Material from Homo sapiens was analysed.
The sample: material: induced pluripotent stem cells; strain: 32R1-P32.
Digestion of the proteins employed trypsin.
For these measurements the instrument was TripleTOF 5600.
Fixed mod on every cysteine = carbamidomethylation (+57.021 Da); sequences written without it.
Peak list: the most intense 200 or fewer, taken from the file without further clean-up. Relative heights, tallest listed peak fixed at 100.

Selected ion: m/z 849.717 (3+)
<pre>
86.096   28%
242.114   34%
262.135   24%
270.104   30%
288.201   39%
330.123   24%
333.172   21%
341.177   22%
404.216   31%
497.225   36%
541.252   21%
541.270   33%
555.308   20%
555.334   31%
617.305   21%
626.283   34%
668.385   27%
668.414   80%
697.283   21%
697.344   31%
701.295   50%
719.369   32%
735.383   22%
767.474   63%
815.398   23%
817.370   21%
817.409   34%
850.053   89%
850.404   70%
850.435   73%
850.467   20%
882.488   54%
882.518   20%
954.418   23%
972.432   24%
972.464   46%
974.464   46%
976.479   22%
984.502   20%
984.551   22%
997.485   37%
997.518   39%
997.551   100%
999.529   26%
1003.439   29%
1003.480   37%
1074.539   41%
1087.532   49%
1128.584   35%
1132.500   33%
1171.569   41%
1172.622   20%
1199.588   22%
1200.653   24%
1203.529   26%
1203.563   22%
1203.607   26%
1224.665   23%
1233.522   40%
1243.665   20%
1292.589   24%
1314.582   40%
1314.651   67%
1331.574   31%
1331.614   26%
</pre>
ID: DRVAILVDDMADTCGTICHAADK
Probability correct: 99%
Molecular formula: C103H171N31O38S3
Cleavages seen: 15 of 22
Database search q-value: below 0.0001
Neutral mass: 2546.129 Da
Order not shown by the fragments: D1-I5, G15-I17, D22-K23
Ion assignments:
mz,ion
668.414,b6
1314.651,b12
767.474,b7
701.295,y6
972.464,y9
1233.522,y11
997.518,b9
1128.584,b10
1132.500,y10
541.270,y5
404.216,y4
555.334,b5
86.096,imm. L/I
262.135,y2
1199.588,b11
333.172,y3
882.518,b8